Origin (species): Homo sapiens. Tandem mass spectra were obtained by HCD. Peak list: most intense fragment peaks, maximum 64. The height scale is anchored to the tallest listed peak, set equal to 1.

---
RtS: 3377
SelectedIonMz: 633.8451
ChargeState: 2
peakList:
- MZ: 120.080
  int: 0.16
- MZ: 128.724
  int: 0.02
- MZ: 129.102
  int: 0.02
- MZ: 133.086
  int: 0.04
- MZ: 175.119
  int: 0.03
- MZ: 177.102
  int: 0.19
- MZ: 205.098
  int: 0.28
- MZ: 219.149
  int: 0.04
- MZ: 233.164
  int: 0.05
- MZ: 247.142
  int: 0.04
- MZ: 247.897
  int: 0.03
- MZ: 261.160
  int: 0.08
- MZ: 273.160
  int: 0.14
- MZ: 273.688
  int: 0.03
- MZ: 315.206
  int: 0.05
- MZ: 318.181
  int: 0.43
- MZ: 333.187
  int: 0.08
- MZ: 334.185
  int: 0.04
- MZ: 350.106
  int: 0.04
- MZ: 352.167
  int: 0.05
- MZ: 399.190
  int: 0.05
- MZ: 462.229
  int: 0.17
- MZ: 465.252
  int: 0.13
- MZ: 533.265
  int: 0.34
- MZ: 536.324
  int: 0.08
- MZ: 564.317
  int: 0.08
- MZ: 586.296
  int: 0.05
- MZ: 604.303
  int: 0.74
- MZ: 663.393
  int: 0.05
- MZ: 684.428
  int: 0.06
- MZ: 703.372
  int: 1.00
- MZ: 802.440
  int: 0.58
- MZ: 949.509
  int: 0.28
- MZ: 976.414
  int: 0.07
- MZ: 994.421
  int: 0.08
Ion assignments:
| m/z | ion |
|---|---|
| 703.37 | y7 |
| 604.30 | y6 |
| 802.44 | y8 |
| 318.18 | b3 |
| 533.27 | y5 |
| 949.51 | y9 |
| 205.10 | b2 |
| 177.10 | a2 |
| 462.23 | y4 |
| 120.08 | Imm-F |
| 465.25 | b4 |
| 564.32 | b5 |
| 333.19 | y3 |
| 536.32 | a5 |
| 261.16 | int. FL |
| 663.39 | b6 |
| 586.30 | y6-18 |
| 233.16 | int. FL-28 |
| 219.15 | int. FV-28 |
| 247.14 | int. FV |
| 175.12 | y1 |
Suggested sequence: GFLFVVAAETGR (prob. 99%)
PTMs: none | Elemental formula: C59H91N15O16 | Error: -0.9 ppm | Intensity explained: 87% | Backbone bonds with an ion: 9 of 11 | Species: Homo sapiens | Precursor neutral mass: 1265.676 Da